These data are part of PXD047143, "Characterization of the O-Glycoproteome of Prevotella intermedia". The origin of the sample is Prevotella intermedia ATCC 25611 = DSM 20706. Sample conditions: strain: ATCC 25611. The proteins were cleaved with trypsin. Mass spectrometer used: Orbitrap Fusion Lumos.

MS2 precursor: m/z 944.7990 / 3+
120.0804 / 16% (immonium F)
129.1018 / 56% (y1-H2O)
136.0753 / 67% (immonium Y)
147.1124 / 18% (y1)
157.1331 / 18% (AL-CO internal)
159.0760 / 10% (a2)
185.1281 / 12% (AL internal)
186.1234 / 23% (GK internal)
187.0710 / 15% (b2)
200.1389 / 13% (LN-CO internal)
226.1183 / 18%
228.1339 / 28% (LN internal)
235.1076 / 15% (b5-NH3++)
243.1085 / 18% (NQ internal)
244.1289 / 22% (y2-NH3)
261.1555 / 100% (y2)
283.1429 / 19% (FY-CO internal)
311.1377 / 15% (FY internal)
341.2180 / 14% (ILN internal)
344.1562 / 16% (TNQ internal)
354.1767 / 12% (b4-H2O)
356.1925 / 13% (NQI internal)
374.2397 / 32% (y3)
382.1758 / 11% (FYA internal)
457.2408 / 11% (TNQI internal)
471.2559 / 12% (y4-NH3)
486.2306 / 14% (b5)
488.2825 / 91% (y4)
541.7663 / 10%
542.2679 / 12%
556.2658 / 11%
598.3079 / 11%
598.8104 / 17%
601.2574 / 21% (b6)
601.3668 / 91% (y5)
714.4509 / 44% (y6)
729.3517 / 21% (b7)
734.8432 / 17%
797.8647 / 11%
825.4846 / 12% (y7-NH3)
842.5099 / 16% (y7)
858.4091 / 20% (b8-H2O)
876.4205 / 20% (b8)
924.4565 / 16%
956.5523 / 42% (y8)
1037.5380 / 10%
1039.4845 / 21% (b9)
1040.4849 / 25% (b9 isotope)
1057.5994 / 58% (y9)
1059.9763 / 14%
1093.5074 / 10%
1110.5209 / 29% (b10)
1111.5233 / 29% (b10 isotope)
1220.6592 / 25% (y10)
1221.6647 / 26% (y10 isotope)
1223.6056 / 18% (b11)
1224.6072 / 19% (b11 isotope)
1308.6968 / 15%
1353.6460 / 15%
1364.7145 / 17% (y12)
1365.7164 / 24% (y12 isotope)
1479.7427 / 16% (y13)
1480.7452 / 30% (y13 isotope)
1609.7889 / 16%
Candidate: ADGKNDKFYALEDGSYTNQILNINK isolated at M+1
Probability: 90%
Modified residues: none; Calculated mass: 2830.3774 Da; Matched intensity: 87%; Cleavages seen: 20 of 24; Measured neutral mass: 2831.375 Da (M+1 peak); Residues whose order the peaks leave open: A1-D2, G3-N5, G14-S15